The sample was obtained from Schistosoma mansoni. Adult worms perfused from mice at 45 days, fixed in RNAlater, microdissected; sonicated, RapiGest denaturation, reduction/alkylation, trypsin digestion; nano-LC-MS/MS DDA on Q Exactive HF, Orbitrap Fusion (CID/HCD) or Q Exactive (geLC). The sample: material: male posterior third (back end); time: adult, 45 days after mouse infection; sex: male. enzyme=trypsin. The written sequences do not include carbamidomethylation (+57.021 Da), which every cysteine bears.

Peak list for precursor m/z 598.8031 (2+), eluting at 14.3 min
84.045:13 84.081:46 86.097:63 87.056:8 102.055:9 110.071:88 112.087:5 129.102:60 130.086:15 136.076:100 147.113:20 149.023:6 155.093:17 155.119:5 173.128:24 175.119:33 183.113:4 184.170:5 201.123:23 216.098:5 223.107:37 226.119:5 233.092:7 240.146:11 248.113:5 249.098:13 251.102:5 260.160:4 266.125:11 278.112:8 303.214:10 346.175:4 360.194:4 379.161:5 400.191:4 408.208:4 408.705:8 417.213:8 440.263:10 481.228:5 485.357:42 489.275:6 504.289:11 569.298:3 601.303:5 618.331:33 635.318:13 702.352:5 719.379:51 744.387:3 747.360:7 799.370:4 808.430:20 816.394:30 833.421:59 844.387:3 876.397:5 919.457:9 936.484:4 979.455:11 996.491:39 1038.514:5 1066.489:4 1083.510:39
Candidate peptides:
1. LSYNTNSNKR: 99%
Modifications: none | Calculated mass: 1195.5945 Da | Precursor error: -2.4 ppm | Explained intensity: 62% | Cleavages seen: 8 of 9 | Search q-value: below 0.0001 | Observed mass: 1195.592 Da | Order not fixed by the main ion series: S7-N8
Fragment assignments:
84.045 13 ?
84.081 46 imm. K-17
86.097 63 imm. L/I
87.056 8 imm. N
102.055 9 ?
110.071 88 ?
112.087 5 imm. R-17
129.102 60 ?
130.086 15 ?
136.076 100 imm. Y
147.113 20 ?
149.023 6 ?
155.093 17 ?
155.119 5 ?
173.128 24 a2
175.119 33 y1
183.113 4 b2-18
184.170 5 ?
201.123 23 b2
216.098 5 int(NT)
223.107 37 int(SY-28)
226.119 5 ?
233.092 7 int(SY-18)
240.146 11 ?
248.113 5 ?
249.098 13 ?
251.102 5 int(SY)
260.160 4 ?
266.125 11 ?
278.112 8 int(YN)
303.214 10 y2
346.175 4 b3-18
360.194 4 y6(2+)
379.161 5 int(YNT)
400.191 4 ?
408.208 4 y7-18(2+)
408.705 8 y7-17(2+)
417.213 8 y7(2+)
440.263 10 ?
481.228 5 ?
485.357 42 ?
489.275 6 ?
504.289 11 y4
569.298 3 ?
601.303 5 y5-17
618.331 33 y5
635.318 13 ?
702.352 5 y6-17
719.379 51 y6
744.387 3 ?
747.360 7 ?
799.370 4 ?
808.430 20 ?
816.394 30 y7-17
833.421 59 y7
844.387 3 ?
876.397 5 ?
919.457 9 ?
936.484 4 ?
979.455 11 y8-17
996.491 39 y8
1038.514 5 ?
1066.489 4 y9-17
1083.510 39 y9